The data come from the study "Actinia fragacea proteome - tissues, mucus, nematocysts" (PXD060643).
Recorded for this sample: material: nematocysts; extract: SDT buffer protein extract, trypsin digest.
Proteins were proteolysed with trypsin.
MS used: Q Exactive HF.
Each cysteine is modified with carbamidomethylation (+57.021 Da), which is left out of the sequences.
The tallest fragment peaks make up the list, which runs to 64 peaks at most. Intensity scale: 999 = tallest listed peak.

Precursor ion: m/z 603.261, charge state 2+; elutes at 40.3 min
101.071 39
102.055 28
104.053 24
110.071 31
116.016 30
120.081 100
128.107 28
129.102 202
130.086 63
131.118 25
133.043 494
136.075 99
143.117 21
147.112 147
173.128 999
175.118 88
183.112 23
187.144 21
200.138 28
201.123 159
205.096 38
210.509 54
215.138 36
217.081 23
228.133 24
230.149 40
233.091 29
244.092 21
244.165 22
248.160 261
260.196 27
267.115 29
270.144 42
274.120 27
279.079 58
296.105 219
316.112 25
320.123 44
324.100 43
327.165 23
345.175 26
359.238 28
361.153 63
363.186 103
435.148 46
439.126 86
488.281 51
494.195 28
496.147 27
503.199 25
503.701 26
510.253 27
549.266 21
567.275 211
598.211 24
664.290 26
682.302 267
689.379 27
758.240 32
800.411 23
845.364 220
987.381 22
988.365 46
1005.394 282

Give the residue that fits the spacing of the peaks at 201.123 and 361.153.
Observed difference: 160.030. Matching residue: cysteine (C) with carbamidomethylation. Residue mass: 160.031.

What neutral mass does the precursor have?
The m/z less the proton mass (1.00728), all multiplied by 2, is 1204.507 Da.

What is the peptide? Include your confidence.
#1 SICYDGFDTK: almost certain, 99%

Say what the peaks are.
120.081 F immonium, 129.102 y1-H2O+, 130.086 y1-NH3+, 133.043 C(cam) immonium, 136.075 Y immonium, 147.112 y1+, 173.128 a2+, 183.112 b2-H2O+, 201.123 b2+, 205.096 GF internal, 217.081 DT internal, 230.149 y2-H2O+, 248.160 y2+, 274.120 IC internal, 296.105 CY-CO internal, 320.123 DGF internal, 324.100 CY internal, 345.175 y3-H2O+, 361.153 b3+, 363.186 y3+, 435.148 DGFD internal, 439.126 CYD internal, 494.195 y8-H2O++, 496.147 CYDG internal, 503.199 y8++, 503.701 y8++ M+1, 510.253 y4+, 549.266 y5-H2O+, 567.275 y5+, 664.290 y6-H2O+, 682.302 y6+, 845.364 y7+, 987.381 y8-H2O+, 988.365 y8-NH3+, 1005.394 y8+

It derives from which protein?
Scavenger receptor cysteine-rich type 1 protein M130-like (LOC116306028, A0A6P8IWY9, Actinia tenebrosa), residues 612 to 621 (shared; other genes: 1).

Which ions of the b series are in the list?
b2 and b3.